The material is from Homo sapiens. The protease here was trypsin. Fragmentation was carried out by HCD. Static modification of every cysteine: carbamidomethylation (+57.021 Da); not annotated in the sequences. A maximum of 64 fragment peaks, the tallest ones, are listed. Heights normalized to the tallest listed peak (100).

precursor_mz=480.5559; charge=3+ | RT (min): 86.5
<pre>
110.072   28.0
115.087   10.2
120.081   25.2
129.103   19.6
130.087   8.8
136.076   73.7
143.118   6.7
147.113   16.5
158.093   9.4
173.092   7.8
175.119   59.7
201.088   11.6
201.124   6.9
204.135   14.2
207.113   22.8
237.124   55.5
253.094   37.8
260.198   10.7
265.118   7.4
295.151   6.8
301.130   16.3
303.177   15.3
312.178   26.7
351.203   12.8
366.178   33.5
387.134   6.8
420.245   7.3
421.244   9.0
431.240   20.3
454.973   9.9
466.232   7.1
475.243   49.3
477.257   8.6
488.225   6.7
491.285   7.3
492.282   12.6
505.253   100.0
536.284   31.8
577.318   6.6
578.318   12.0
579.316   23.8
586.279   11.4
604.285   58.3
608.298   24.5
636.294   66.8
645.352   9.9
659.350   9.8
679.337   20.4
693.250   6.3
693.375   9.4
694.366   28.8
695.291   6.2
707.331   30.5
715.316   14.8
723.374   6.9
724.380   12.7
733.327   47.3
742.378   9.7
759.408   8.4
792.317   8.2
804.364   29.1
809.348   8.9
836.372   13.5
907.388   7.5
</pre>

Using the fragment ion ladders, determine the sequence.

A precursor at m/z 480.5559 with charge 3+ means a neutral mass of 1438.646 Da.

y ions: C-terminus first, starting mass water plus a proton (19.018):
y1 175.119: +156.101 = R
y2 312.178: +137.059 = H
y3 475.243: +163.065 = Y
y4 604.285: +129.042 = E
y5 733.327: +129.042 = E
y6 804.364: +71.037 = A
MH+ - last y ion: 635.29 = residues left unassigned

The b series goes from the N-terminus, and its starting value is a proton (1.007):
b ion 505.253: +504.246 = residues left unassigned
b ion 636.294: +131.041 = M
b ion 707.331: +71.037 = A
b ion 836.372: +129.041 = E

What the steps support is <504.246>MAEEYHR; they leave the rest open.

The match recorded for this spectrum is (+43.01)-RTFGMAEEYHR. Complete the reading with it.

- (+43.01)-RTFG: calculated 504.244, observed 504.246
Its calculated mass is 1438.641 Da, and the precursor gives 1438.646.

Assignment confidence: 0.99
Interpreted peaks: 175.119 [y1] | 312.178 [y2] | 475.243 [y3] | 604.285 [y4] | 733.327 [y5] | 804.364 [y6] | 505.253 [b4] | 636.294 [b5] | 707.331 [b6] | 836.372 [b7] | 158.093 [y1-NH3] | 295.151 [y2-NH3] | 586.279 [y4-H2O] | 715.316 [y5-H2O] | 488.225 [b4-NH3] | 477.257 [a4] | 608.298 [a5] | 679.337 [a6] | 173.092 [internal AE-CO] | 201.088 [internal AE] | 301.130 [internal YH] | 110.072 [imm(H)] | 120.081 [imm(F)] | 136.076 [imm(Y)]